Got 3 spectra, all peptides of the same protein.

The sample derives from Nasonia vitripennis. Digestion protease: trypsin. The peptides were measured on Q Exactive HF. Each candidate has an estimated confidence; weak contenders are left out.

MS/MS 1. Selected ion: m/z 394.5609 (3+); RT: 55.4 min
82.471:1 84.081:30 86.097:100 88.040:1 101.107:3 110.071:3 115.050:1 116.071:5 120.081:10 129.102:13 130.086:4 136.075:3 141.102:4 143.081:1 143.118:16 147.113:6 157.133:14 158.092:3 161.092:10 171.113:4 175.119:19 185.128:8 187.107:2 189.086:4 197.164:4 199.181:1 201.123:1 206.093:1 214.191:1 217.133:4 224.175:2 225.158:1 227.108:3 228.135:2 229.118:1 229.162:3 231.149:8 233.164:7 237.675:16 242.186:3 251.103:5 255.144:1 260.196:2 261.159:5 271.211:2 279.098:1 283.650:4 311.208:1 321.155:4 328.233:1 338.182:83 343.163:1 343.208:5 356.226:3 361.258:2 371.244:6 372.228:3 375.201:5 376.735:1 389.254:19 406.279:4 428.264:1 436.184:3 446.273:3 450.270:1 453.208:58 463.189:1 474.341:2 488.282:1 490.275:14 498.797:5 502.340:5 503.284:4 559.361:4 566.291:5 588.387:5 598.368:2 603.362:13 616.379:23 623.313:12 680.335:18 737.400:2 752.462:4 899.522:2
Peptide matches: {"KLFIGGLDYR": "near certain, 99%"}
What each peak is: 175.119 = y1, 338.182 = y2, 453.208 = y3, 227.108 = y3²⁺, 566.291 = y4, 283.650 = y4²⁺, 623.313 = y5, 680.335 = y6, 242.186 = b2, 389.254 = b3, 502.340 = b4, 559.361 = b5, 616.379 = b6, 158.092 = y1-NH3, 321.155 = y2-NH3, 436.184 = y3-NH3, 224.175 = b2-H2O, 225.158 = b2-NH3, 371.244 = b3-H2O, 372.228 = b3-NH3, 598.368 = b6-H2O, 101.107 = a1, 214.191 = a2, 361.258 = a3, 474.341 = a4, 588.387 = a6, 115.050 = int. GG, 143.118 = int. IG-CO, 171.113 = int. IG, 201.123 = int. LD-CO, 228.135 = int. IGG, 229.118 = int. LD, 233.164 = int. LF-CO, 251.103 = int. DY-CO, 261.159 = int. LF, 279.098 = int. DY, 343.163 = int. GGLD, 375.201 = int. FIGG, 84.081 = imm. K-NH3, 86.097 = imm. L/I, 88.040 = imm. D, 120.081 = imm. F, 136.075 = imm. Y

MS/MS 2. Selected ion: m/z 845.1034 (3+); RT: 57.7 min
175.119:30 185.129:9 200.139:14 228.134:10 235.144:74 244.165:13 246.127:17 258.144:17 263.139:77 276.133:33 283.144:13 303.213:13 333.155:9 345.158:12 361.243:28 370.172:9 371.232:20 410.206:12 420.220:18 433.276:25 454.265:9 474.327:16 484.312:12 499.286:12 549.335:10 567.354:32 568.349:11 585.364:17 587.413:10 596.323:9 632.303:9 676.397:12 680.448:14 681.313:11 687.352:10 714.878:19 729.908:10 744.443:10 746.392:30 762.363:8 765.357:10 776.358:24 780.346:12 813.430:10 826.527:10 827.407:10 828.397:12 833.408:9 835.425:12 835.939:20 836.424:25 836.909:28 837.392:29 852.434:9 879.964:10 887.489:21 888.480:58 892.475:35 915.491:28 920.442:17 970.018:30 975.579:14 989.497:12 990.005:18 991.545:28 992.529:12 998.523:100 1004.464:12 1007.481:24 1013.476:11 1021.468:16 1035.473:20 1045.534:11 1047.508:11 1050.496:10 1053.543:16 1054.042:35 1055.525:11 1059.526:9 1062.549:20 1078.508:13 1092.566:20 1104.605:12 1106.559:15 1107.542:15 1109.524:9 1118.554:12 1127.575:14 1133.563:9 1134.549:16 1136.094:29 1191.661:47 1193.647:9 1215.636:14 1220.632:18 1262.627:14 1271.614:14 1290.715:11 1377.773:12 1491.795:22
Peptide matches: {"VYFQGYGNINSVSIVTDKDTGKK": "near certain, 99%"}
What each peak is: 433.276 = y4, 676.397 = y6, 892.475 = y8, 991.545 = y9, 1104.605 = y10, 1191.661 = y11, 596.323 = y11²⁺, 1290.715 = y12, 1377.773 = y13, 1491.795 = y14, 746.392 = y14²⁺, 888.480 = y17²⁺, 970.018 = y18²⁺, 998.523 = y19²⁺, 1062.549 = y20²⁺, 1136.094 = y21²⁺, 263.139 = b2, 410.206 = b3, 879.964 = y17-NH3²⁺, 989.497 = y19-H2O²⁺, 990.005 = y19-NH3²⁺, 1053.543 = y20-H2O²⁺, 1054.042 = y20-NH3²⁺, 1127.575 = y21-NH3²⁺, 235.144 = a2, 200.139 = int. NI-CO, 228.134 = int. NI, 276.133 = int. FQ, 333.155 = int. FQG
Further peaks fit a co-eluting peptide: FDREIDIGIPDSTGR [z=2] - 175.119 = y1, 420.220 = y4, 632.303 = y6, 776.358 = b6, 915.491 = y9

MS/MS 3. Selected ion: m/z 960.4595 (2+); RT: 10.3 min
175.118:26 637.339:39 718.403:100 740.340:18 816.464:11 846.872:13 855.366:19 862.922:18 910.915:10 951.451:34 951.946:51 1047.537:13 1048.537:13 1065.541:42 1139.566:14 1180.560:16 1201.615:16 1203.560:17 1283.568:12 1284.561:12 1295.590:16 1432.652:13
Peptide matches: {"VKMEHDDGKNEPEHVR": "near certain, 99%"}
What each peak is: 175.118 = y1, 637.339 = y5, 1065.541 = y9, 1180.560 = y10, 1295.590 = y11, 1432.652 = y12, 846.872 = y14²⁺, 910.915 = y15²⁺, 740.340 = b6, 855.366 = b7, 1283.568 = b11, 1047.537 = y9-H2O, 951.451 = p-H2O²⁺, 951.946 = p-NH3²⁺, 1048.537 = y9-H2O M+1, 1284.561 = b11 M+1

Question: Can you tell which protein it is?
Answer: RRM domain-containing protein (100123675, A0A7M7PZM6).

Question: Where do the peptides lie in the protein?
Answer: VKMEHDDGKNEPEHVR (2-17), KLFIGGLDYR (18-27), VYFQGYGNINSVSIVTDKDTGKK (126-148).

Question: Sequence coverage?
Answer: 13% (49 of 371 residues).